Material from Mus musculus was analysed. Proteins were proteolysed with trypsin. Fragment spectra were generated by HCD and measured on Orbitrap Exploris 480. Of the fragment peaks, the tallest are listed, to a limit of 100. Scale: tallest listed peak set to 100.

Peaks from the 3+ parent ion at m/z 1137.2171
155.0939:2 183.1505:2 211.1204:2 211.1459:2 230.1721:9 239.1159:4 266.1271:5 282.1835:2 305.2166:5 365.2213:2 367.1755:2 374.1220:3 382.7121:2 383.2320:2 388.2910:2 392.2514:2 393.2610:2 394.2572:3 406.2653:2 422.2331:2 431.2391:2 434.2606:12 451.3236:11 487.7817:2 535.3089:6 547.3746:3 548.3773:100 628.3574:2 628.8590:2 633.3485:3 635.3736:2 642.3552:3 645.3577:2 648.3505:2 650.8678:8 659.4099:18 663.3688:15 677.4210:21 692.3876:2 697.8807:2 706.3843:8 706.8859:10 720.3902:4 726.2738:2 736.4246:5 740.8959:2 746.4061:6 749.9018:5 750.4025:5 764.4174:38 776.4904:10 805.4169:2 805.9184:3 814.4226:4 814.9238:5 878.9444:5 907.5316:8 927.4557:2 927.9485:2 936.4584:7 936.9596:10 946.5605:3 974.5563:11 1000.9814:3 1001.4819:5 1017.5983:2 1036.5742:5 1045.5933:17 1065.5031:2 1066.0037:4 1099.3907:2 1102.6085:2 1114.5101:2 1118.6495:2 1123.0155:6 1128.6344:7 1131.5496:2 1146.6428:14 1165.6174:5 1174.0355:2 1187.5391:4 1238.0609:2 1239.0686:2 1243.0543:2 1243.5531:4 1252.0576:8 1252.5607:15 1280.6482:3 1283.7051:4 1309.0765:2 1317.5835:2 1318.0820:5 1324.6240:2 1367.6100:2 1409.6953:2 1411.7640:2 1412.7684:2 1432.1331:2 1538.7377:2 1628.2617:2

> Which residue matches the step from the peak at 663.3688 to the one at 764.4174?
Spacing 101.0486 -> threonine (T), residue mass 101.0477.

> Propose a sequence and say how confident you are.
(+304.21)-ETQTPLATHQSEEDEEDEEMVEPK(+304.21) (0.99)

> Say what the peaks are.
int. PL-28 = 183.1505; int. TH-28 = 211.1204; int. PL = 211.1459; int. TH = 239.1159; int. HQ = 266.1271; int. PLA = 282.1835; whole tag = 305.2166; int. THQ = 367.1755; int. EED = 374.1220; int. TPLA = 383.2320; a1 = 406.2653; b1 = 434.2606; y1 = 451.3236; b2 = 535.3089; y2 = 548.3773; b9-18^2 = 633.3485; a3 = 635.3736; b9^2 = 642.3552; b3-18 = 645.3577; int. PLATHQ = 648.3505; y3-18 = 659.4099; b3 = 663.3688; y3 = 677.4210; b10^2 = 706.3843; b10^2+i = 706.8859; a4 = 736.4246; b11-18^2 = 740.8959; b4-18 = 746.4061; b11^2 = 749.9018; b11^2+i = 750.4025; b4 = 764.4174; y4 = 776.4904; b12-18^2 = 805.4169; b12-18^2+i = 805.9184; b12^2 = 814.4226; b12^2+i = 814.9238; b13^2 = 878.9444; y5 = 907.5316; b14-18^2 = 927.4557; b14-17^2 = 927.9485; b14^2 = 936.4584; b14^2+i = 936.9596; a6 = 946.5605; b6 = 974.5563; b15^2 = 1000.9814; b15^2+i = 1001.4819; a7 = 1017.5983; y6 = 1036.5742; b7 = 1045.5933; b16^2 = 1065.5031; b16^2+i = 1066.0037; b17-17^2 = 1114.5101; a8 = 1118.6495; b17^2 = 1123.0155; b8-18 = 1128.6344; prec-17^3 = 1131.5496; b8 = 1146.6428; y7 = 1165.6174; b18^2 = 1187.5391; b19-18^2 = 1243.0543; b19-17^2 = 1243.5531; b19^2 = 1252.0576; b19^2+i = 1252.5607; y8 = 1280.6482; b9 = 1283.7051; b20-17^2 = 1309.0765; b20^2 = 1317.5835; b20^2+i = 1318.0820; y9 = 1409.6953; b10 = 1411.7640; b10+i = 1412.7684; y10 = 1538.7377

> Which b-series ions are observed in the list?
b1, b2, b3, b4, b6, b7, b8, b9, b10, b11, b12, b13, b14, b15, b16, b17, b18, b19 and b20.

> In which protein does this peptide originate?
Cytoplasmic dynein 1 intermediate chain 1 (Dync1i1, O88485), residues 152 to 175.

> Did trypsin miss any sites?
No.

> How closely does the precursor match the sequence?
Error +8.3 ppm vs. calculated m/z 1137.2077.